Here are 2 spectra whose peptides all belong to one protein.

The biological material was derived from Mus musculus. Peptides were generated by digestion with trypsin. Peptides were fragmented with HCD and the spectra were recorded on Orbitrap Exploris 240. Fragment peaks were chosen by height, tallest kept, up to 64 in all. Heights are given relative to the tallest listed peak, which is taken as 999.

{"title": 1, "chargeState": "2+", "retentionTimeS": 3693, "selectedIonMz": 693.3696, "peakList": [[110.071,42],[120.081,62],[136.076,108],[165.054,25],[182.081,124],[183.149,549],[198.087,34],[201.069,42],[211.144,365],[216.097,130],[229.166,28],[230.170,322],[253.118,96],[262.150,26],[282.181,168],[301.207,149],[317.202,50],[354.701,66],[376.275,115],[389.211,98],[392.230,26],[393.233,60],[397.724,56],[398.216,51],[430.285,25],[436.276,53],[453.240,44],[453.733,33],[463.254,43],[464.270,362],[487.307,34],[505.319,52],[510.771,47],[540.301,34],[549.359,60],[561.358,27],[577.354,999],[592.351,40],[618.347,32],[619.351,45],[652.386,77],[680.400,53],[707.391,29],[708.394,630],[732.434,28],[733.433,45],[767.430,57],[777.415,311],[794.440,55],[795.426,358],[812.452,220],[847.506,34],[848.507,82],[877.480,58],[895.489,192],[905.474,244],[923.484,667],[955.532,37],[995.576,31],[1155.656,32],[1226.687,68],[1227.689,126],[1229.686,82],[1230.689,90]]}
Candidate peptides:
- [TMT6plex]-AYLMSQPLAY, 0.99
Peaks accounted for: 136.08 (immonium Y); 182.08 (y1); 183.15 (int. PL-CO); 198.09 (int. SQ-H2O); 211.14 (int. PL); 216.10 (int. SQ); 230.17 (cleaved tag); 253.12 (y2); 282.18 (int. PLA); 301.21 (b1); 436.28 (a2); 463.25 (y4); 464.27 (b2); 549.36 (a3); 577.35 (b3); 680.40 (a4); 708.39 (b4); 767.43 (a5); 777.42 (b5-H2O); 795.43 (b5); 895.49 (a6); 905.47 (b6-H2O); 923.48 (b6)

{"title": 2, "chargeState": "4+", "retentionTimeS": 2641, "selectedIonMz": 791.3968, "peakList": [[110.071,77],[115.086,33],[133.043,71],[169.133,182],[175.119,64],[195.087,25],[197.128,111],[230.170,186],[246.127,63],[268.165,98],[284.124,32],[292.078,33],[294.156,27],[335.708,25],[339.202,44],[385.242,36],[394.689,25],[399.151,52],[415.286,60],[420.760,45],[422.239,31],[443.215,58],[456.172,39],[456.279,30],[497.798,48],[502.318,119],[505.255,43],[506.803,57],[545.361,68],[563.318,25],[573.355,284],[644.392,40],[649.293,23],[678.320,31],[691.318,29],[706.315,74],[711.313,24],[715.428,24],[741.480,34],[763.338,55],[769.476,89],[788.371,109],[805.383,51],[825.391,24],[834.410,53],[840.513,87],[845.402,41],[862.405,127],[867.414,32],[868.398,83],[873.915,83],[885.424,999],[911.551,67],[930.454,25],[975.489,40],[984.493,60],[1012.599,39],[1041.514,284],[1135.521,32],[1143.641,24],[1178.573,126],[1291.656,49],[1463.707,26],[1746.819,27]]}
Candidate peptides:
- ASGK[TMT6plex]PVAATMC[Carbamidomethyl]IGPEGDLHGVPPGEC[Carbamidomethyl]AVR, 0.99
Peaks accounted for: 110.07 (immonium H); 133.04 (immonium C(cam)); 169.13 (int. PV-CO); 175.12 (y1); 195.09 (int. HG); 197.13 (int. PV); 230.17 (cleaved tag); 268.17 (int. PVA); 284.12 (int. GPE); 292.08 (int. MC[Carbamidomethyl]); 294.16 (int. HGV); 335.71 (b5^2); 339.20 (int. PVAA); 385.24 (b6^2); 394.69 (y7^2); 399.15 (int. PEGD); 415.29 (int. GK[TMT6plex]); 420.76 (b7^2); 443.22 (y8^2); 456.28 (b8^2); 497.80 (b9-H2O^2); 502.32 (int. SGK[TMT6plex]); 505.26 (y4); 506.80 (b9^2); 545.36 (a4); 563.32 (b10-H2O^2); 573.36 (b4); 649.29 (int. PEGDLH); 691.32 (y6); 741.48 (a6); 769.48 (b6); 788.37 (y7); 840.51 (b7); 845.40 (y16^2); 867.41 (y8-H2O); 868.40 (y8-NH3); 873.92 (y17^2); 885.42 (y8); 911.55 (b8); 930.45 (y18^2); 984.49 (y9); 1012.60 (b9); 1041.51 (y10); 1143.64 (b10); 1178.57 (y11); 1291.66 (y12); 1463.71 (y14); 1746.82 (y17)

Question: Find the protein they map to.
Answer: Betaine--homocysteine S-methyltransferase 1 (Bhmt, O35490).

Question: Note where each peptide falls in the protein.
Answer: ASGKPVAATMCIGPEGDLHGVPPGECAVR (176-204), AYLMSQPLAY (242-251).

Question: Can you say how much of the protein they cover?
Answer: 39 of 407 residues covered (10%).